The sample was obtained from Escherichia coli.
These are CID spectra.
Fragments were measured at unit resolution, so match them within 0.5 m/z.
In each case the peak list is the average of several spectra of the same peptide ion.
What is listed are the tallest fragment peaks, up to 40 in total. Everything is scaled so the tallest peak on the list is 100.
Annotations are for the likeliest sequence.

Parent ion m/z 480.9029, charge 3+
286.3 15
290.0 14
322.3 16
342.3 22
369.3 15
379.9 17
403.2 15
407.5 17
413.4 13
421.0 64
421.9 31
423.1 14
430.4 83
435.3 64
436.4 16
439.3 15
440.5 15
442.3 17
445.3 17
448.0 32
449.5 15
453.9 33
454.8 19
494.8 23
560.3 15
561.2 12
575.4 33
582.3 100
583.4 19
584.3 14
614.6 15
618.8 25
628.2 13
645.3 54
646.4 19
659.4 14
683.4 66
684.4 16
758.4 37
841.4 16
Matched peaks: 322.3 [y2 +M(ox)R]; 435.3 [y3 +L]; 582.3 [y4 +F]; 683.4 [y5 +T]; 342.3 [y5²⁺]; 645.3 [b5]; 758.4 [b6 +L]; 379.9 [b6²⁺]; 430.4 [b7²⁺ +T]; 560.3 [b9²⁺ +FL]; 841.4 [b7-H2O]; 494.8 [b8-H2O²⁺]; 436.4 [y3 M+1]; 583.4 [y4 M+1]; 646.4 [b5 M+1]; 684.4 [y5 M+1]
Potential peptides:
#1 WSDQQLTFLM(ox)R (confidence 99%)
PTMs: oxidation on M10; Molecular formula: C64H97N17O19S; Matched intensity: 54%; From protein: Aminopeptidase N (pepN, P04825); Position in protein: 546-556; Stretches of unproven order: W1-Q5, M10-R11